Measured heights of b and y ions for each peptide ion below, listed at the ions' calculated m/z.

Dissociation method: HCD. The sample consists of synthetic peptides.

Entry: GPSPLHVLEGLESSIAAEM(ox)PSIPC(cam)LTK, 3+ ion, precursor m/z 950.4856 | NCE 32
147.1128	30	y1
242.1135	20	b3
248.1605	60	y2
361.2445	50	y3
458.2520	50	y8^2+
494.2665	10	b10^2+
521.2752	40	y4
531.7698	30	y9^2+
550.8086	40	b11^2+
589.3093	30	b6
615.3299	90	b12^2+
618.3279	999	y5
658.8459	30	b13^2+
688.3777	90	b7
702.3619	30	b14^2+
731.4120	50	y6
758.9039	10	b15^2+
794.4225	40	b16^2+
801.4617	60	b8
818.4440	40	y7
829.9410	20	b17^2+
894.4623	10	b18^2+
915.4968	569	y8
930.5043	90	b9
987.5258	40	b10
1062.5322	100	y9
1100.6099	90	b11
1191.5748	70	y10
1199.6033	30	y22^2+
1229.6525	70	b12
1262.6119	70	y11
1316.6844	30	b13
1333.6490	60	y12
1403.7166	50	b14
1516.8005	40	b15
1587.8376	40	b16
1658.8748	20	b17
1787.9174	10	b18

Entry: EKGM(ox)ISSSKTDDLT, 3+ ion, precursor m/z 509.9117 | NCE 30
120.0655	999	y1
233.1496	50	y2
258.1448	40	b2
315.1663	20	b3
331.6625	40	b6^2+
462.2017	90	b4
463.2035	30	y4
533.2659	20	b10^2+
575.2858	120	b5
590.7794	160	b11^2+
607.2845	130	y11^2+
648.2928	639	b12^2+
662.3178	30	b6
692.3461	20	y6
704.8348	80	b13^2+
749.3498	30	b7
779.3781	40	y7
836.3818	40	b8
866.4102	90	y8
964.4768	30	b9

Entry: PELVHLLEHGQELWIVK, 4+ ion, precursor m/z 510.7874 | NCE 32
147.1128	764	y1
227.1026	282	b2
246.1812	540	y2
273.1759	35	y4^2+
288.6606	447	b5^2+
340.1867	388	b3
345.2027	94	b6^2+
356.8661	176	b9^3+
359.2653	188	y3
375.8732	71	b10^3+
401.7447	35	b7^2+
418.5594	223	b11^3+
439.2551	282	b4
461.5736	341	b12^3+
466.2660	129	b8^2+
499.2683	106	b13^3+
534.6315	200	y13^3+
534.7955	94	b9^2+
545.3446	294	y4
555.3087	259	y9^2+
561.2947	118	b14^3+
563.3062	129	b10^2+
567.6543	94	y14^3+
576.3140	329	b5
605.3489	118	y15^3+
619.8300	82	y10^2+
627.3355	165	b11^2+
648.3632	200	y16^3+
658.4286	200	y5
676.3721	294	y11^2+
689.3981	106	b6
691.8568	999	b12^2+
732.9141	282	y12^2+
748.3988	893	b13^2+
787.4713	294	y6
801.4435	129	y13^2+
802.4822	106	b7
841.4385	200	b14^2+
850.9778	47	y14^2+
897.9805	24	b15^2+
915.5298	59	y7
931.5247	94	b8
972.5513	165	y8
1068.5836	24	b9
1109.6102	24	y9

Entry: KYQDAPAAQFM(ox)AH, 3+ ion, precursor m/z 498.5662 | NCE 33
156.0768	719	y1
227.1139	370	y2
261.1125	50	y4^2+
268.1292	30	b4^2+
292.1656	40	b2
303.6477	90	b5^2+
325.1418	30	y5^2+
352.1741	110	b6^2+
360.6603	10	y6^2+
374.1493	200	y3
387.6927	20	b7^2+
420.2242	120	b3
444.7053	80	y8^2+
521.2177	500	y4
535.2511	350	b4
606.2882	999	b5
649.2762	100	y5
720.3134	180	y6
774.3781	440	b7
791.3505	80	y7
845.4152	100	b8
888.4033	20	y8
973.4738	20	b9

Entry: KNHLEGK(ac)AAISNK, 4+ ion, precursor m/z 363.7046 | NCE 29
131.0815	30	y2^2+
147.1128	430	y1
243.1452	20	b2
261.1557	310	y2
283.8241	90	b7^3+
311.6690	110	b5^2+
340.1797	270	b6^2+
348.1878	999	y3
380.2041	100	b3
425.2325	979	b7^2+
460.7511	470	b8^2+
461.2718	659	y4
493.2881	90	b4
496.2696	80	b9^2+
532.3090	200	y5
622.3307	90	b5
679.3522	240	b6
849.4577	80	b7
920.4948	40	b8

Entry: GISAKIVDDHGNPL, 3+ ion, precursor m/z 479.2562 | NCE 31
171.1128	160	b2
229.1547	460	y2
258.1448	40	b3
329.1819	30	b4
343.1976	10	y3
457.2769	20	b5
518.7747	110	b10^2+
537.2780	10	y5
547.2855	260	b11^2+
554.2933	40	y10^2+
570.3610	70	b6
604.3069	999	b12^2+
633.3279	40	y12^2+
652.8333	60	b13^2+
669.4294	20	b7
767.3318	20	y7
784.4564	50	b8
866.4003	40	y8
899.4833	60	b9
979.4843	40	y9

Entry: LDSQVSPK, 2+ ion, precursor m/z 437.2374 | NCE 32
147.1128	300	y1
229.1183	340	b2
244.1656	559	y2
316.1503	20	b3
331.1976	410	y3
430.2660	150	y4
558.3246	50	y5
645.3566	629	y6
760.3835	999	y7

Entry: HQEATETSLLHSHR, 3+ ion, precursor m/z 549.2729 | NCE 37
175.1190	470	y1
266.1248	310	b2
268.6380	300	y4^2+
284.1297	60	b5^2+
312.1779	130	y2
325.1801	120	y5^2+
381.7221	40	y6^2+
395.1674	140	b3
399.2099	589	y3
425.2381	30	y7^2+
466.2045	150	b4
475.7620	20	y8^2+
536.2688	999	y4
540.2833	50	y9^2+
567.2521	130	b5
590.8071	20	y10^2+
626.3256	20	y11^2+
649.3528	579	y5
690.8469	20	y12^2+
696.2947	190	b6
762.4370	180	y6
797.3424	70	b7
849.4689	290	y7
884.3745	160	b8
950.5167	230	y8
997.4585	70	b9
1079.5592	70	y9
1110.5426	50	b10
1180.6069	50	y10
1251.6440	40	y11

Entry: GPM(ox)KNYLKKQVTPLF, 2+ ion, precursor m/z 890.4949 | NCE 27
155.0815	21	b2
279.1703	64	y2
302.1169	42	b3
376.2231	999	y3
430.2119	85	b4
477.2708	298	y4
544.2548	85	b5
652.3632	170	b11^2+
702.8870	680	b12^2+
707.3181	64	b6
751.4134	85	b13^2+
807.9554	553	b14^2+
813.4578	64	y13^2+
820.4022	106	b7
832.4927	149	y7
948.4971	106	b8
960.5877	106	y8
1073.6718	85	y9
1076.5922	85	b9
1204.6506	42	b10
1236.7351	64	y10
1303.7191	149	b11
1350.7780	128	y11
1404.7667	383	b12

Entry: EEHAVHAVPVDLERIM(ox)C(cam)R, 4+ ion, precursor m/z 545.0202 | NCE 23
352.1616	94	b6^2+
387.6801	250	b7^2+
435.5532	312	y10^3+
437.2143	343	b8^2+
497.2520	62	y7^2+
594.6432	62	y15^3+
640.3295	125	y16^3+
652.8261	999	y10^2+
702.3604	62	y11^2+
737.8789	31	y12^2+
774.3529	31	b7
873.4213	62	b8